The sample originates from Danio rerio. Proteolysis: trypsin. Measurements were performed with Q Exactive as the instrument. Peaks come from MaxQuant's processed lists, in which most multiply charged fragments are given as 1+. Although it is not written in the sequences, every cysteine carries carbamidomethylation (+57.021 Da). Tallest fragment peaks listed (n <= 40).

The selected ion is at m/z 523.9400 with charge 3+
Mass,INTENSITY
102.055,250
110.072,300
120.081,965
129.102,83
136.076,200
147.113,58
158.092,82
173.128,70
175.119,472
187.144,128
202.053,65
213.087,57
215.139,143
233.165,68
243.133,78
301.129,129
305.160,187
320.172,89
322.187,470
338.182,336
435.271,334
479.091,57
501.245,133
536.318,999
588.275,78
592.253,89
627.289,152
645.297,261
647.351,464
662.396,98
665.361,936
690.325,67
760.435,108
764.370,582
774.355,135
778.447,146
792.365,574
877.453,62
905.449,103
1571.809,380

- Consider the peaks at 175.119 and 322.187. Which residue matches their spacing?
  That is a gap of 147.068, so it matches phenylalanine (F) (residue mass 147.068).

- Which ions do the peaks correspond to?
  immonium E = 102.055; immonium H = 110.072; immonium F = 120.081; immonium Y = 136.076; y1-NH3 = 158.092; a2 = 173.128; y1 = 175.119; internal TL-CO = 187.144; internal TL = 215.139; internal LE = 243.133; internal HY = 301.129; y2-NH3 = 305.160; b3-H2O = 320.172; y2 = 322.187; b3 = 338.182; y3 = 435.271; b4 = 501.245; y4 = 536.318; b5 = 588.275; b6-H2O = 627.289; b6 = 645.297; y5-H2O = 647.351; y5 = 665.361; y6-H2O = 760.435; a7 = 764.370; b7-H2O = 774.355; y6 = 778.447; b7 = 792.365; a8 = 877.453; b8 = 905.449

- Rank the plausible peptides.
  {"SIHYSGFLETLFR": 0.99}

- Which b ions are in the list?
  b3, b4, b5, b6, b7 and b8.

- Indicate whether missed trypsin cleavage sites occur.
  Zero.